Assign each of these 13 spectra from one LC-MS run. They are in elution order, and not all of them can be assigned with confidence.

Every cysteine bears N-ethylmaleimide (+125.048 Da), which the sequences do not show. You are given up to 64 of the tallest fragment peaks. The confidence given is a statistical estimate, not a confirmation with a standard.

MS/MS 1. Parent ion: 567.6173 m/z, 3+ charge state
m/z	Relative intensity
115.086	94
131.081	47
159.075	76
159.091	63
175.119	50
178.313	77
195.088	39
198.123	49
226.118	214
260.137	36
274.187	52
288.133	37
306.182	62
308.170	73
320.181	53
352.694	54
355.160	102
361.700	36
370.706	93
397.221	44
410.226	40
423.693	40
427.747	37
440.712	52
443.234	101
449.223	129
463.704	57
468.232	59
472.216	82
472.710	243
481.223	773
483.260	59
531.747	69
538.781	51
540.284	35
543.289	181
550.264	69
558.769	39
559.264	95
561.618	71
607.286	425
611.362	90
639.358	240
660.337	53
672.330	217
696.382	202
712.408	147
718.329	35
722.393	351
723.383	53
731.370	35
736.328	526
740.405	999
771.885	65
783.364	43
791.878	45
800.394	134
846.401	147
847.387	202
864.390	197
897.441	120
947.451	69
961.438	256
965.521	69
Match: TGQRPVTPQEGEM(ox)VR
Confidence in the match: high
Mass error: -0.6 ppm | Explained intensity: 80% | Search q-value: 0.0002 | Neutral mass: 1699.830 Da
Peak assignments: 131.081 (a2); 159.075 (b2); 175.119 (y1); 198.123 (int(PQ-28)); 226.118 (int(PQ)); 274.187 (y2); 320.181 (b6(2+)); 355.160 (int(PQE)); 361.700 (b7-18(2+)); 370.706 (b7(2+)); 410.226 (b8-18(2+)); 423.693 (y7-18(2+)); 443.234 (b4); 449.223 (y8-64(2+)); 472.216 (y8-18(2+)); 472.710 (y8-17(2+)); 481.223 (y8(2+)); 483.260 (b9(2+)); 531.747 (y9(2+)); 538.781 (b10-18(2+)); 540.284 (b5); 543.289 (y5-64); 550.264 (y4); 561.618 (precursor-18(3+)); 607.286 (y5); 611.362 (a6); 639.358 (b6); 672.330 (y6-64); 712.408 (a7); 722.393 (b7-18); 723.383 (b7-17); 736.328 (y6); 740.405 (b7); 771.885 (y13(2+)); 791.878 (y14-17(2+)); 800.394 (y14(2+)); 864.390 (y7); 897.441 (y8-64); 961.438 (y8); 965.521 (b9)

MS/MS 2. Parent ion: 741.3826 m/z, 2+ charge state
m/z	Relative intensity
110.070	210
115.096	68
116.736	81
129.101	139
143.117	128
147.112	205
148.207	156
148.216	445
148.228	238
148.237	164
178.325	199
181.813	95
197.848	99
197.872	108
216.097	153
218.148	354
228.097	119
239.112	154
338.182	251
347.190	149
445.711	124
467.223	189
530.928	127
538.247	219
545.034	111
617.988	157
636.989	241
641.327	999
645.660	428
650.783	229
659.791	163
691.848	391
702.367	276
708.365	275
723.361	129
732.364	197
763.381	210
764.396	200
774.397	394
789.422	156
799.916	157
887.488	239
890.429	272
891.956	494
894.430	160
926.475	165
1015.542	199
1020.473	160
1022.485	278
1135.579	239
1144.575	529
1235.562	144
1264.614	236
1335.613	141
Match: VTHEQLGEQIEAK
Confidence in the match: high
Mass error: -1.0 ppm | Explained intensity: 46% | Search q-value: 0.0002 | Neutral mass: 1480.751 Da
Peak assignments: 110.070 (imm H); 129.101 (y1-18); 147.112 (y1); 218.148 (y2); 239.112 (int(TH)); 338.182 (b3); 347.190 (y3); 467.223 (b4); 641.327 (y11(2+)); 691.848 (y12(2+)); 708.365 (b6); 774.397 (y7); 887.488 (y8); 894.430 (b8); 1015.542 (y9); 1022.485 (b9); 1135.579 (b10); 1144.575 (y10); 1264.614 (b11)

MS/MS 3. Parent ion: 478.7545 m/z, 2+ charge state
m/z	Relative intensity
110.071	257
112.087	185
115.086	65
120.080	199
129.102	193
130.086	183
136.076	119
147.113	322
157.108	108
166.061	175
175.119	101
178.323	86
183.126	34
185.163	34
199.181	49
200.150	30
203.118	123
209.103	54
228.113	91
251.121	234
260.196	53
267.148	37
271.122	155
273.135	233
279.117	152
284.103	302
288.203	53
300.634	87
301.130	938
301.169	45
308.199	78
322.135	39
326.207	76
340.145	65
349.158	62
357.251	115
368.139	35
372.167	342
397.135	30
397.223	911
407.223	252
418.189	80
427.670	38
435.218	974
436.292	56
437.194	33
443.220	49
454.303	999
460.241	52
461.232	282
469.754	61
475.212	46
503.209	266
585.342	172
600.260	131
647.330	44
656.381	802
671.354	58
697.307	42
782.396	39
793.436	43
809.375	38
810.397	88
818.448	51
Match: YHAMPPLK
Confidence in the match: high
Mass error: -0.5 ppm | Explained intensity: 61% | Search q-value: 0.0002 | Neutral mass: 955.494 Da
Peak assignments: 110.071 (imm H); 129.102 (y1-18); 130.086 (y1-17); 136.076 (imm Y); 147.113 (y1); 209.103 (int(HA)); 260.196 (y2); 273.135 (a2); 300.634 (b5(2+)); 301.130 (b2); 308.199 (int(PPL)); 340.145 (int(HAM)); 349.158 (b6(2+)); 357.251 (y3); 372.167 (b3); 397.223 (y7(2+)); 436.292 (y4-18); 437.194 (int(HAMP)); 454.303 (y4); 469.754 (precursor-18(2+)); 475.212 (a4); 503.209 (b4); 585.342 (y5); 600.260 (b5); 656.381 (y6); 697.307 (b6); 793.436 (y7); 810.397 (b7)

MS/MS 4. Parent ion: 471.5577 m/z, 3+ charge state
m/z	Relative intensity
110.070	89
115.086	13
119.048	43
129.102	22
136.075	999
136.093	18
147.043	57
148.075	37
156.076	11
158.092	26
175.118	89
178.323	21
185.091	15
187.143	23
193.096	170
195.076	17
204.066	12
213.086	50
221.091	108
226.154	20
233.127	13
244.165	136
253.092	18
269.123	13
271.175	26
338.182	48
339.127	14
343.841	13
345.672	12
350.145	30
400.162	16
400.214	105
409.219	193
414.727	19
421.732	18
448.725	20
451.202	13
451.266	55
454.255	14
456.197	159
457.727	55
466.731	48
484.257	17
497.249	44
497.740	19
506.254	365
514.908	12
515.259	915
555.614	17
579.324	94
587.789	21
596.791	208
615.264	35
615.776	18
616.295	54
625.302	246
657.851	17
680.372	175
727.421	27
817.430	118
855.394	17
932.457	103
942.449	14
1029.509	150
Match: YGYPDHTQLYR
Confidence in the match: high
Mass error: -0.6 ppm | Explained intensity: 82% | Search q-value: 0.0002 | Neutral mass: 1411.651 Da
Peak assignments: 110.070 (imm H); 136.075 (imm Y); 158.092 (y1-17); 175.118 (y1); 185.091 (int(PD-28)); 193.096 (a2); 213.086 (int(PD)); 221.091 (b2); 253.092 (int(DH)); 338.182 (y2); 343.841 (y8(3+)); 350.145 (int(PDH)); 400.214 (y6-18(2+)); 409.219 (y6(2+)); 451.266 (y3); 457.727 (y7-18(2+)); 466.731 (y7(2+)); 506.254 (y8-18(2+)); 515.259 (y8(2+)); 579.324 (y4); 587.789 (y9-18(2+)); 596.791 (y9(2+)); 616.295 (y10-18(2+)); 625.302 (y10(2+)); 680.372 (y5); 817.430 (y6); 932.457 (y7); 1029.509 (y8)

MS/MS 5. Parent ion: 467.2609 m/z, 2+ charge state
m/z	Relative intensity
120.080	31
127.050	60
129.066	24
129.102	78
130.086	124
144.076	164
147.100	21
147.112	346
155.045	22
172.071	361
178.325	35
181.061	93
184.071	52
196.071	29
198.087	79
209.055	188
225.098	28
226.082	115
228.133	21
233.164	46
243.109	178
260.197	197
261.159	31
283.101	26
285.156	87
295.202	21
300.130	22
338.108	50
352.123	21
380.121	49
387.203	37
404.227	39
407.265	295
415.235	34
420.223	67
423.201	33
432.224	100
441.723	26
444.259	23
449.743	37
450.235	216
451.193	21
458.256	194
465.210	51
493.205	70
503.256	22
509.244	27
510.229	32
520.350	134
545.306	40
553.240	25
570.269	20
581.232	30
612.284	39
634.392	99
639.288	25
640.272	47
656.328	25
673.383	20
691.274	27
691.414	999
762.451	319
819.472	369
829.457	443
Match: NGAGNIFIK
Confidence in the match: high
Mass error: -0.8 ppm | Explained intensity: 68% | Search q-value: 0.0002 | Neutral mass: 932.507 Da
Peak assignments: 120.080 (imm F); 129.066 (int(GA)); 129.102 (y1-18); 130.086 (y1-17); 144.076 (a2); 147.112 (y1); 155.045 (b2-17); 172.071 (b2); 225.098 (b3-18); 226.082 (b3-17); 228.133 (int(NI)); 233.164 (int(IF-28)); 243.109 (b3); 260.197 (y2); 261.159 (int(IF)); 283.101 (b4-17); 285.156 (int(GNI)); 300.130 (b4); 407.265 (y3); 432.224 (int(GNIF)); 458.256 (precursor-18(2+)); 509.244 (b6-18); 510.229 (b6-17); 520.350 (y4); 634.392 (y5); 691.414 (y6); 762.451 (y7); 819.472 (y8)

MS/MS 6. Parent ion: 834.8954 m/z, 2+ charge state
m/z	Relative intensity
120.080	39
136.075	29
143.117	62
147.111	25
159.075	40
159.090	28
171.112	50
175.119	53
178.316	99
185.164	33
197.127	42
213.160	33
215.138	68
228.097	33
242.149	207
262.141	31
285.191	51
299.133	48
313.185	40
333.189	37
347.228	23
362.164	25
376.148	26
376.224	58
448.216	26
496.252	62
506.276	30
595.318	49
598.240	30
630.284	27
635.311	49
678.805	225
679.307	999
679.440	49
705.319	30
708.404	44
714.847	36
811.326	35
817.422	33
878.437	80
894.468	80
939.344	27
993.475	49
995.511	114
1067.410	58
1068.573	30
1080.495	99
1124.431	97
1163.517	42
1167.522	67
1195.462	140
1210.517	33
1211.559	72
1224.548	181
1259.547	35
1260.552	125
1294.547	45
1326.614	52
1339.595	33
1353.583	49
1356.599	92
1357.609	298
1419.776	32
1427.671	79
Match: GLAAPPGAEQDDVWDK
Confidence in the match: fairly high
Mass error: -1.7 ppm | Explained intensity: 20% | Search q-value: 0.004 | Neutral mass: 1667.776 Da
Peak assignments: 143.117 (a2); 147.111 (y1); 159.090 (imm W); 171.112 (b2); 242.149 (b3); 262.141 (y2); 285.191 (a4); 313.185 (b4); 448.216 (y3); 598.240 (int(PGAEQD)); 630.284 (y11(2+)); 678.805 (y12(2+)); 705.319 (y13-18(2+)); 1259.547 (y11); 1356.599 (y12)

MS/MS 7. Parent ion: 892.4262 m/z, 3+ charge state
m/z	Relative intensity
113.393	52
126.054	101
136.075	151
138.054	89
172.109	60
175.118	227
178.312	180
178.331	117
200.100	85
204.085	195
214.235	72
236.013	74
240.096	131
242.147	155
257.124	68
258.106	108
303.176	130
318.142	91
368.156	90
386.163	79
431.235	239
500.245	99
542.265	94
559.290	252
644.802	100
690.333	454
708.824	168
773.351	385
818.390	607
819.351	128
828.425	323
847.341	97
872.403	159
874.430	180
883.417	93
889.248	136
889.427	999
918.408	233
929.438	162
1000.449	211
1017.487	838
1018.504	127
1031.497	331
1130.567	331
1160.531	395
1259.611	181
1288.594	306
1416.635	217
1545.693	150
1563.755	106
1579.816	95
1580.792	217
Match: ATYSQMHVLEQQELQAQMQQQR
Confidence in the match: high
Mass error: -0.9 ppm | Explained intensity: 78% | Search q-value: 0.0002 | Neutral mass: 2674.257 Da
Peak assignments: 136.075 (imm Y); 172.109 (int(QA-28)); 175.118 (y1); 200.100 (int(QA)); 240.096 (int(EQ-18)); 242.147 (int(LQ)); 257.124 (int(QQ)); 258.106 (int(EQ)); 303.176 (y2); 318.142 (b3-18); 368.156 (int(EQQ-18)); 386.163 (int(EQQ)); 431.235 (y3); 542.265 (y4-17); 559.290 (y4); 644.802 (b11(2+)); 690.333 (y5); 708.824 (b12(2+)); 773.351 (b13(2+)); 818.390 (y6); 819.351 (b7); 872.403 (y7-17); 889.427 (y7); 918.408 (b8); 929.438 (b16(2+)); 1000.449 (y8-17); 1017.487 (y8); 1031.497 (b9); 1130.567 (y9); 1160.531 (b10); 1259.611 (y10); 1288.594 (b11); 1416.635 (b12); 1545.693 (b13)

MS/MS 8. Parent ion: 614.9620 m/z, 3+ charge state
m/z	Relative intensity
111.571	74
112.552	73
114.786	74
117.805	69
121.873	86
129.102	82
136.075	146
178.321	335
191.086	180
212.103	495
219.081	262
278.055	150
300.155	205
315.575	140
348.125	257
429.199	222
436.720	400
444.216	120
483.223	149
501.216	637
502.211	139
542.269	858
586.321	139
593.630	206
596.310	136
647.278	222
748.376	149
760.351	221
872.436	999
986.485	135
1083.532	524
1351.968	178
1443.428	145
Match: M(ox)AEELGLPNPDEMRPK
Confidence in the match: fairly high
Mass error: -0.5 ppm | Explained intensity: 66% | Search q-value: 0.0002 | Neutral mass: 1841.864 Da
Peak assignments: 129.102 (y1-18); 191.086 (a2); 212.103 (int(PN)); 219.081 (b2); 300.155 (int(ELG)); 348.125 (b3); 429.199 (int(EELG)); 436.720 (y7(2+)); 542.269 (y9(2+)); 593.630 (precursor-64(3+)); 647.278 (b6); 748.376 (y13(2+)); 760.351 (b7); 872.436 (y7); 986.485 (y8); 1083.532 (y9)

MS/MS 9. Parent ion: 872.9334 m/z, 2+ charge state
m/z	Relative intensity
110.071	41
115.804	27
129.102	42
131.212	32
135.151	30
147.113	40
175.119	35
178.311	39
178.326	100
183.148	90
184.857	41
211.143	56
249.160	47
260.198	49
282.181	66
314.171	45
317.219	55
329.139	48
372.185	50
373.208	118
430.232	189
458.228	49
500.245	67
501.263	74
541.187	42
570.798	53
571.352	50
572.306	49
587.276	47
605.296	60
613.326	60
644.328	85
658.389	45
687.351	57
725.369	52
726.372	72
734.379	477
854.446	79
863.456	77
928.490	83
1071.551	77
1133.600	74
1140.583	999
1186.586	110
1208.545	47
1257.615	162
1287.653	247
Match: GASELFPDLQQQQQR
Confidence in the match: fairly high
Mass error: -1.0 ppm | Explained intensity: 44% | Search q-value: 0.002 | Neutral mass: 1743.852 Da
Peak assignments: 175.119 (y1); 430.232 (a5); 458.228 (b5); 570.798 (y9(2+)); 587.276 (b6-18); 605.296 (b6); 644.328 (y10(2+)); 687.351 (y5); 928.490 (y7); 1140.583 (y9); 1186.586 (b11); 1287.653 (y10)

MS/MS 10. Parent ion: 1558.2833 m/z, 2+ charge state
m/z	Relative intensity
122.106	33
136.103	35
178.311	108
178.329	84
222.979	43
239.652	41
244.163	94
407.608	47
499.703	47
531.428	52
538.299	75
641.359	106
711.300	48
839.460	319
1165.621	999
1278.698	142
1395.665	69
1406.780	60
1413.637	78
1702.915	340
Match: TTYVDYSVQGEGLPAQQIPTQPTPASAAPK
Confidence in the match: low
Neutral mass: 3114.552 Da
Peak assignments: 244.163 (y2); 538.299 (int(PAQQI)); 641.359 (y7); 839.460 (y9); 1165.621 (y12); 1278.698 (y13); 1395.665 (b13-18); 1406.780 (y14); 1413.637 (b13); 1702.915 (y17)

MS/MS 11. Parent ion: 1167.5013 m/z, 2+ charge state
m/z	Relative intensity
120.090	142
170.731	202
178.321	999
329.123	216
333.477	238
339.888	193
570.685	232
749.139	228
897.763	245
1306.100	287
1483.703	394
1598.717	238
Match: YTAATCDPNDFTAENGYSLR
Confidence in the match: low
Neutral mass: 2332.988 Da
Peak assignments: 1483.703 (y13); 1598.717 (y14)

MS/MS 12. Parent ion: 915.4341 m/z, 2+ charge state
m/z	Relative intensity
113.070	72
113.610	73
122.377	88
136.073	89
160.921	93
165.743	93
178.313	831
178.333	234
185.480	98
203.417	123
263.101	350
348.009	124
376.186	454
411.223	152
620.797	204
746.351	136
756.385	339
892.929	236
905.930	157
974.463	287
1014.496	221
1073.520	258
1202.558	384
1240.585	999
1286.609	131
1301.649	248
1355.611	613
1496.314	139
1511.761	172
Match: FDLVDPENSATMVYTK
Confidence in the match: fairly high
Mass error: -0.9 ppm | Explained intensity: 42% | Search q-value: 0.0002 | Neutral mass: 1828.854 Da
Peak assignments: 136.073 (imm Y); 263.101 (b2); 376.186 (b3); 411.223 (y3); 620.797 (y11(2+)); 1014.496 (y9); 1240.585 (y11); 1355.611 (y12)

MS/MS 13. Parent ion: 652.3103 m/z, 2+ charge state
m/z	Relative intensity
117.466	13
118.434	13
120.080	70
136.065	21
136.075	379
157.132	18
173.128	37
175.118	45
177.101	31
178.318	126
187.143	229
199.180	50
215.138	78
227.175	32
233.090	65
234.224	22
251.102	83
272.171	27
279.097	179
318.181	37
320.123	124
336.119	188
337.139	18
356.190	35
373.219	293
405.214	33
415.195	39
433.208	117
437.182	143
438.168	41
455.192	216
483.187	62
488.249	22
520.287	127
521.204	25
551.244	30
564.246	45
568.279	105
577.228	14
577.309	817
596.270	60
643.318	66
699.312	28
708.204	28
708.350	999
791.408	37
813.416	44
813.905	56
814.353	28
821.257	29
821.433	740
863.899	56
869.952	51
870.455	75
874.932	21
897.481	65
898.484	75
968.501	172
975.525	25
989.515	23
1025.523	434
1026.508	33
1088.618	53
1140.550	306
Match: YDGFLMGFPTR
Confidence in the match: high
Mass error: -0.5 ppm | Explained intensity: 74% | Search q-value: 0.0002 | Neutral mass: 1302.606 Da
Peak assignments: 120.080 (imm F); 136.075 (imm Y); 175.118 (y1); 251.102 (a2); 279.097 (b2); 318.181 (int(GFL)); 320.123 (int(DGF)); 336.119 (b3); 356.190 (y3-17); 373.219 (y3); 433.208 (int(DGFL)); 455.192 (a4); 483.187 (b4); 520.287 (y4); 568.279 (a5); 577.309 (y5); 596.270 (b5); 708.350 (y6); 821.433 (y7); 968.501 (y8); 1025.523 (y9); 1140.550 (y10)

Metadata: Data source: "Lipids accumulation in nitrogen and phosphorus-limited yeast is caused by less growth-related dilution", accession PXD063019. Organisms in this study: Yarrowia lipolytica and Rhodotorula toruloides. Recorded for this sample: strain: IFO0880; material: cells; method: label-free data-dependent acquisition, Orbitrap Fusion Lumos. Proteins were cut into peptides with trypsin. Note that fragmentation was by HCD.